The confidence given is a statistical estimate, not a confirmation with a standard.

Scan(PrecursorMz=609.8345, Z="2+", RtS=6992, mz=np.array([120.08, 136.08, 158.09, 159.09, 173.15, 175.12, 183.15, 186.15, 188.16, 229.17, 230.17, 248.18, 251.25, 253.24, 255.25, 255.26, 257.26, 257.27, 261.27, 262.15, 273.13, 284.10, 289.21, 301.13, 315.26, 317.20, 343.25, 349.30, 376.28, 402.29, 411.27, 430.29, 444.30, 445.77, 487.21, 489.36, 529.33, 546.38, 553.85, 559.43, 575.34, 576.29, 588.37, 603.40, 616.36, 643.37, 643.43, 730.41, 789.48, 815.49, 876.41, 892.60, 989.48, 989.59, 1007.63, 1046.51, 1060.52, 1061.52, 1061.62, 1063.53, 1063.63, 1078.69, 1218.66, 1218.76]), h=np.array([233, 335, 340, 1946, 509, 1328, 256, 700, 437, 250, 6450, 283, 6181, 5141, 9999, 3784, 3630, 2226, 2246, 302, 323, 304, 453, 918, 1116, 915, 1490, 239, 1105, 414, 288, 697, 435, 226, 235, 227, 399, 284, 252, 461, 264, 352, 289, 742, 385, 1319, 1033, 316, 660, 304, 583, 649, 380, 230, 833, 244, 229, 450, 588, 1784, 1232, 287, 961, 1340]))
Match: (+229.16)-IWNWQSR
Confidence: 0.90
Elemental formula: C54[13C]4H84N15[15N]O13
Theoretical neutral mass: 1217.6508 Da
Intensity explained: 23%
Cleavages seen: 5 of 6
Ion assignments: 230.17 -> intact tag; 159.09 -> imm. W; 343.25 -> b1; 175.12 -> y1; 643.37 -> b3; 315.26 -> a1; 1218.66 -> prec; 876.41 -> y6; 529.33 -> b2; 576.29 -> y4; 158.09 -> y1-NH3; 262.15 -> y2

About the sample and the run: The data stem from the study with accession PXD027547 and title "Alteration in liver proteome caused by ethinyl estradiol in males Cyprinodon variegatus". Taxonomy: Cyprinodon variegatus. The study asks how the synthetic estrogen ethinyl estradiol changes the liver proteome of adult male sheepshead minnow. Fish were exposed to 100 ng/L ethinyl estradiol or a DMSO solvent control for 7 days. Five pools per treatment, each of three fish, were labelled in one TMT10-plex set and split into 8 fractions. The sample: run type: fraction series; material: liver; sex: male; TMT mix: 5 ethinyl estradiol 100 ng/L pools and 5 solvent control (DMSO) pools; time: 7 days exposure. Protease used: trypsin. The spectra were recorded on LTQ Orbitrap Elite.